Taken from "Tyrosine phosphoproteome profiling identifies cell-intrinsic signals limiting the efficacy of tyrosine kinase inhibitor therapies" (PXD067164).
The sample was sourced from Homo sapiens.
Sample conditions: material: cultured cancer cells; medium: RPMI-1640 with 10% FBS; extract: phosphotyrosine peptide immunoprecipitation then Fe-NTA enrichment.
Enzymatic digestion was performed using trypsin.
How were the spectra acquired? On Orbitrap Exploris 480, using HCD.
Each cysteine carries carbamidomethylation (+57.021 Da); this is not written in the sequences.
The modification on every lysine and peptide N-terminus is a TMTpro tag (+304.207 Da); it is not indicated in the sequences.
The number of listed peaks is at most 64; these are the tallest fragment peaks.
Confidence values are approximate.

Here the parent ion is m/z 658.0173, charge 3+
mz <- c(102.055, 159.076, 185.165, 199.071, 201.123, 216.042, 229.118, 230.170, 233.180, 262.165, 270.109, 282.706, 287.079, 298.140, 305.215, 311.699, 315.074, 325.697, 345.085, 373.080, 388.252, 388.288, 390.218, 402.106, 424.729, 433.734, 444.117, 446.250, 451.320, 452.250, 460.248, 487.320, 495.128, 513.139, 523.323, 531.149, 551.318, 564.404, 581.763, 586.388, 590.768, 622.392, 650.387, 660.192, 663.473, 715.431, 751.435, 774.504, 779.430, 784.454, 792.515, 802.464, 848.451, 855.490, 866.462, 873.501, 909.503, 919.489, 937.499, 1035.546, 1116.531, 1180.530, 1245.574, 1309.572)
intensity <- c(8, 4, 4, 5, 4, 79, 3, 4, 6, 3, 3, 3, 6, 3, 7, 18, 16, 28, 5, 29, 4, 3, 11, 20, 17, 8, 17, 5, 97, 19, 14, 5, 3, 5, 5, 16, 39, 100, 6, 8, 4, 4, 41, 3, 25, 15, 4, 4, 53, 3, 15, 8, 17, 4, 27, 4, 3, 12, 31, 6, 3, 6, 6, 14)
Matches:
#1 M[+15.9949]VVESAY[+79.9663]EVIK - 0.99
PTMs: oxidation on M1 and phosphorylation on Y7
Error: +0.8 ppm
Share of listed intensity explained: 83%
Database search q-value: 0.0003
Protein: L-lactate dehydrogenase B chain (LDHB, P07195)
Protein's organism: Homo sapiens
Peak annotations: 564.404 (y2) | 451.320 (y1) | 216.042 (imm(Y(ph))) | 779.430 (b4) | 650.387 (b3) | 551.318 (b2) | 937.499 (b6) | 373.080 (internal-Y[+79.9663]E) | 866.462 (b5) | 663.473 (y3) | 402.106 (internal-SAY[+79.9663]) | 452.250 (b1) | 848.451 (b5-H2O) | 444.117 (internal-AY[+79.9663]E) | 315.074 (internal-AY[+79.9663]) | 531.149 (internal-ESAY[+79.9663]) | 792.515 (y4) | 715.431 (b4-CH4SO) | 1309.572 (b8) | 919.489 (b6-H2O) | 102.055 (imm(E)) | 586.388 (b3-CH4SO) | 802.464 (b5-CH4SO) | 305.215 (tag ion) | 1035.546 (y5) | 1180.530 (b7) | 287.079 (internal-AY[+79.9663]-CO) | 1245.574 (b8-CH4SO) | 523.323 (a2) | 487.320 (b2-CH4SO) | 345.085 (internal-Y[+79.9663]E-CO) | 873.501 (b6-CH4SO) | 201.123 (internal-VE-CO) | 622.392 (a3) | 774.504 (y4-H2O) | 388.252 (y4-NH3++) | 751.435 (a4) | 159.076 (internal-SA) | 1116.531 (b7-CH4SO) | 229.118 (internal-VE) | 909.503 (a6) | 282.706 (y2++)